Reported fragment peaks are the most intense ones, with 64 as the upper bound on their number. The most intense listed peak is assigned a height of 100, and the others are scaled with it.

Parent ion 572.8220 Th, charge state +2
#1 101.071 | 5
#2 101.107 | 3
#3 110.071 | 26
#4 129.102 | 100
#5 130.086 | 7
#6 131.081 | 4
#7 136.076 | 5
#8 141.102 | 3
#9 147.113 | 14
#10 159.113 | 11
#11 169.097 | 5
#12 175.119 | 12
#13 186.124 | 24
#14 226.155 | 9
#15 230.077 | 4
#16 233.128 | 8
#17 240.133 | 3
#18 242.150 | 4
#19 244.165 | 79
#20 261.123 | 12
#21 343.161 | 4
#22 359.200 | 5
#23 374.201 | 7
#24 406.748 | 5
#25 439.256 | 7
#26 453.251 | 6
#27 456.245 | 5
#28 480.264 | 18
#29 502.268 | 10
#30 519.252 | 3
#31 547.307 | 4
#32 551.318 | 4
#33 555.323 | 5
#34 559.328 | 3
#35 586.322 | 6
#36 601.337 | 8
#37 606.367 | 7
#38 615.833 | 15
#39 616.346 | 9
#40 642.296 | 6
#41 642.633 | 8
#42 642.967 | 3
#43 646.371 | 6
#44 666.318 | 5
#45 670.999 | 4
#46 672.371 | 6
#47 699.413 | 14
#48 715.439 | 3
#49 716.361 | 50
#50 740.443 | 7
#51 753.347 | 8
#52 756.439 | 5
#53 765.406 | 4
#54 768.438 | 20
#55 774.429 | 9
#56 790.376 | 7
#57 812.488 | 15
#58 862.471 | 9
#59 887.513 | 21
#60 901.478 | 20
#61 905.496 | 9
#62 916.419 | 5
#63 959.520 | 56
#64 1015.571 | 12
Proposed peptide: GKPYIQVDPK
Match confidence: 99%
PTMs: none | Elemental formula: C53H85N13O15 | Mass error: +0.6 ppm | Matched intensity: 59% | Cleavages seen: 5 of 9 | Protein's organism: Akkermansia muciniphila | Measured neutral mass: 1143.629 Da | Residues whose order the peaks leave open: G1-K2, Y4-I5, Q6-D8
Explained peaks: [(101.071, "immonium Q"), (101.107, "immonium K"), (129.102, "y1-H2O"), (130.086, "y1-NH3"), (136.076, "immonium Y"), (147.113, "y1"), (169.097, "b2-NH3"), (186.124, "b2"), (226.155, "y2-H2O"), (244.165, "y2"), (343.161, "int(QVD)"), (456.245, "int(IQVD)"), (480.264, "y8++"), (502.268, "int(PYIQ)"), (559.328, "b5"), (586.322, "y5"), (601.337, "int(PYIQV)"), (716.361, "int(PYIQVD)"), (768.438, "b7-H2O"), (862.471, "y7"), (901.478, "b8"), (959.520, "y8")]

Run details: The sample under study is from Akkermansia muciniphila ATCC BAA-835. Sample conditions: strain: MucT (ATCC BAA-835); material: cells; medium: basal medium; treatment: vehicle control; time: 21 h. Proteins were digested with trypsin. Instrument and fragmentation method: Orbitrap Exploris 480, HCD.